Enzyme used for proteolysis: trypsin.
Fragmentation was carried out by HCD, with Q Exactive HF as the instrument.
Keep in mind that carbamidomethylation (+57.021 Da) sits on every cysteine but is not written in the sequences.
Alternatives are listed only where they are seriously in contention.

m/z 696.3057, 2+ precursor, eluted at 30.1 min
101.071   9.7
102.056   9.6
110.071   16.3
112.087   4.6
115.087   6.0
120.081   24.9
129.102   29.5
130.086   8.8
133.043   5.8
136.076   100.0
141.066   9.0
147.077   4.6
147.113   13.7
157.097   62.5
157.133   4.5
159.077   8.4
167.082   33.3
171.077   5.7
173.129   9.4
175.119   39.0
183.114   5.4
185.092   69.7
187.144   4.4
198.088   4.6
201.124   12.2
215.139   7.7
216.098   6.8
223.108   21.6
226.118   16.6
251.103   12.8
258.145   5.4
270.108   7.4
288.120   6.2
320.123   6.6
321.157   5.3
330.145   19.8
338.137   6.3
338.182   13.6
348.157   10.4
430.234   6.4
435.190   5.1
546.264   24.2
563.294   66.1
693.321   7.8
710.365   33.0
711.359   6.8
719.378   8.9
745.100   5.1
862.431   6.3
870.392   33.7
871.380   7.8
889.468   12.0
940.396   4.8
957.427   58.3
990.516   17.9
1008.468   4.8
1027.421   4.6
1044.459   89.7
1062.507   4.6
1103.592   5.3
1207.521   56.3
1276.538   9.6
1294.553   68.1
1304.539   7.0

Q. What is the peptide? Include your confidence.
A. PSYSSCFPQYR
Assignment confidence: almost certain, 99%
Next best: none close

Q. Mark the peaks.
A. [(136.076, "immonium Y"), (1044.459, "y8"), (185.092, "b2"), (1294.553, "y10"), (563.294, "y4"), (157.097, "a2"), (957.427, "y7"), (1207.521, "y9"), (175.119, "y1"), (870.392, "y6"), (167.082, "b2-H2O"), (710.365, "y5"), (120.081, "immonium F"), (546.264, "y4-NH3"), (223.108, "int(SY-CO)"), (330.145, "b3-H2O"), (226.118, "int(PQ)"), (338.182, "y2"), (251.103, "int(SY)"), (348.157, "b3"), (101.071, "immonium Q"), (1276.538, "y10-H2O"), (320.123, "int(SYS-H2O)"), (338.137, "int(SYS)"), (133.043, "immonium C(cam)"), (321.157, "y2-NH3"), (435.190, "b4"), (940.396, "y7-NH3"), (112.087, "immonium R-NH3")]

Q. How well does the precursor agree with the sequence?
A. -0.5 ppm, based on a calculated m/z of 696.3061.

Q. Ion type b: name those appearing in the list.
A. b2, b3 and b4.

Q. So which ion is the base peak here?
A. The signal at m/z 136.076 is annotated immonium Y: the immonium ion of tyrosine.